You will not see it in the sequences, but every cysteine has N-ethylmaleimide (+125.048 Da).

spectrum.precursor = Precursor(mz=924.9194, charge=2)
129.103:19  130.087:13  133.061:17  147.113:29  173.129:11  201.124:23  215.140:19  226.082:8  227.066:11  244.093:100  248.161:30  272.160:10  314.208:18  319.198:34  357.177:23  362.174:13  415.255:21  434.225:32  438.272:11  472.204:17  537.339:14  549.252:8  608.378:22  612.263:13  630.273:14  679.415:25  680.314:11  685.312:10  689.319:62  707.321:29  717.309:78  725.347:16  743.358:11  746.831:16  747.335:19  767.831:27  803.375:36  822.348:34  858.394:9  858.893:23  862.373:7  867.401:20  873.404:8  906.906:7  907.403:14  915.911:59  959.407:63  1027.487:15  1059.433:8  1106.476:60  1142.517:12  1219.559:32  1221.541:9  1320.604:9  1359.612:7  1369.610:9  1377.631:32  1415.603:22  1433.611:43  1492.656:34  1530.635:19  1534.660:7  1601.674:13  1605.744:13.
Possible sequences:
* DQLDGTLFHDSADDATK [0.99]
Elemental formula: C77H117N21O32; Calculated mass: 1847.8174 Da; Precursor error: +3.7 ppm; Cleavages seen: 15 of 16; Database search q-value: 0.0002; Protein: Zinc finger protein ZPR1 (Zpr1, Q9W379); Protein positions: 365-381; Species: Drosophila melanogaster; Order not fixed by the main ion series: S11-A12
Matched peaks: y1 = 147.113 | y2 = 248.161 | y3 = 319.198 | y4 = 434.225 | y5 = 549.252 | y7 = 707.321 | y8 = 822.348 | y9 = 959.407 | y10 = 1106.476 | y11 = 1219.559 | y12 = 1320.604 | y13 = 1377.631 | y13^2 = 689.319 | y14 = 1492.656 | y14^2 = 746.831 | y15 = 1605.744 | y15^2 = 803.375 | y16^2 = 867.401 | b2 = 244.093 | b3 = 357.177 | b4 = 472.204 | b6 = 630.273 | b7 = 743.358 | b9 = 1027.487 | b10 = 1142.517 | b13 = 1415.603 | b14 = 1530.635 | b15 = 1601.674 | y1-18 = 129.103 | y1-17 = 130.087 | y13-18 = 1359.612 | y13-18^2 = 680.314 | y16-18^2 = 858.394 | y16-17^2 = 858.893 | b2-18 = 226.082 | b2-17 = 227.066 | b6-18 = 612.263 | b7-18 = 725.347 | b8-17 = 873.404 | p-18^2 = 915.911 | int(TL) = 215.140 | int(GTL) = 272.160 | y14^2+i = 747.335

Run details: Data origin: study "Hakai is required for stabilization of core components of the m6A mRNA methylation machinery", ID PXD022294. The sample under study is from Drosophila melanogaster. Experimental condition: strain: S2R+; material: cells; silac mix: Hakai knockdown (heavy) vs lacZ control knockdown (light), forward. The protease used was trypsin. Fragmentation was carried out by HCD, with Q Exactive Plus as the instrument.